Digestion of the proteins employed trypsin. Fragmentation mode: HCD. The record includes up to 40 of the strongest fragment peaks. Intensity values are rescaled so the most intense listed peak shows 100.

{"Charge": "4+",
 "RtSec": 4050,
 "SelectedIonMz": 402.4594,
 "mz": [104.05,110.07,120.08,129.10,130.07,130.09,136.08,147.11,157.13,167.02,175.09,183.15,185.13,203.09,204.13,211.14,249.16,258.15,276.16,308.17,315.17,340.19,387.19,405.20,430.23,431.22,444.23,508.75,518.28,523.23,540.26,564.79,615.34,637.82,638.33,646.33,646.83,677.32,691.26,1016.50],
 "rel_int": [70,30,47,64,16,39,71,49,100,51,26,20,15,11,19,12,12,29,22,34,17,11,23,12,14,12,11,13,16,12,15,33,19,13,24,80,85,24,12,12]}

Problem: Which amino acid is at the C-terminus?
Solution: Lysine, K.

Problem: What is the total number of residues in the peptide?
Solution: 13 residues long.

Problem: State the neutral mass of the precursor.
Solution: Subtract 1.00728 from the m/z and multiply the result by 4: 1605.808 Da.

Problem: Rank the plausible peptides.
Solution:
  MAIYGYRHPLEEK (0.99)

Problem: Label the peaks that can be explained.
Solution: y1 = 147.11, y2 = 276.16, y3 = 405.20, y4 = 518.28, y5 = 615.34, y5²⁺ = 308.17, y9²⁺ = 564.79, y10²⁺ = 646.33, y10³⁺ = 431.22, b2 = 203.09, y1-H2O = 129.10, y1-NH3 = 130.09, y2-H2O = 258.15, y2-NH3²⁺ = 130.07, y3-H2O = 387.19, a2 = 175.09, AI-CO internal = 157.13, PL-CO internal = 183.15, AI internal = 185.13, PL internal = 211.14, PLE internal = 340.19, YGYR internal = 540.26, M immonium = 104.05, H immonium = 110.07, Y immonium = 136.08, y10²⁺ iso1 = 646.83

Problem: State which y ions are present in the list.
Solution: y1, y2, y3, y4, y5, y9 and y10.